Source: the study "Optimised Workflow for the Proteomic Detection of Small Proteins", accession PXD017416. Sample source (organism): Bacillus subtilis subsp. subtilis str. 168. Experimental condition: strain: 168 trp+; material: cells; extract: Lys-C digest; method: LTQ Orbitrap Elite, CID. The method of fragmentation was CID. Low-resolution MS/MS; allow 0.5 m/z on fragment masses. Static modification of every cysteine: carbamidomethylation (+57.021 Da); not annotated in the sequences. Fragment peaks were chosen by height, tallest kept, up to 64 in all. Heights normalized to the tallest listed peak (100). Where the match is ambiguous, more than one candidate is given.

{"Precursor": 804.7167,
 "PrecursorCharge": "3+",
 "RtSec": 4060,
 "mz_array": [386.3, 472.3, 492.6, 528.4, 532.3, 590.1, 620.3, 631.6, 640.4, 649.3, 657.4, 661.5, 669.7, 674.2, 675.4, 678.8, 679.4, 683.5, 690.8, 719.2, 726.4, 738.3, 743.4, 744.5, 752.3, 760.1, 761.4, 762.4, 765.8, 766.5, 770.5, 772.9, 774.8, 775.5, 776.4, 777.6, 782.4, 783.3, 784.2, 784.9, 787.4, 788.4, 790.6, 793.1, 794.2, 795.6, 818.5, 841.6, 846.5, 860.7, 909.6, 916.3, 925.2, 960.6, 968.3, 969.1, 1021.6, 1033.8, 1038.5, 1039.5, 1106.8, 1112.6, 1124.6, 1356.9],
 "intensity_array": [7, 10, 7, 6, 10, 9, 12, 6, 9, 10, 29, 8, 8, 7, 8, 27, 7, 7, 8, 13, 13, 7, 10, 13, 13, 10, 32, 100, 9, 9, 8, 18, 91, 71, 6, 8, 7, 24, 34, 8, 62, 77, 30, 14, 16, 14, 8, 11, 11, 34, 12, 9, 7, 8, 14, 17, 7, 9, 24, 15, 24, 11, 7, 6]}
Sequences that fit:
#1 EAFESEK[Carbamyl]PARSVEFTEEQQK, probability 90%
Mods: carbamylation on K7; Calculated mass: 2411.1241 Da; Matched intensity: 40%; Taxon: Bacillus subtilis; Observed mass: 2411.128 Da; Residues whose order the peaks leave open: E1-A2, F3-E4, R10-V12, E17-K20
What each peak is:
386.3	y3-NH3
532.3	y4
661.5	y5
675.4	b6-H2O
678.8	b12-H2O 2+
690.8	y11 2+
726.4	y12 2+
738.3	y18 3+
743.4	b13-H2O 2+
752.3	b13 2+
762.4	y6
774.8	y13 2+
846.5	b7-H2O
860.7	y14 2+
909.6	y7
925.2	y15 2+
968.3	y16 2+
1021.6	y8-NH3
1038.5	y8
1039.5	y8 13C
1106.8	y18 2+
1124.6	b19-H2O 2+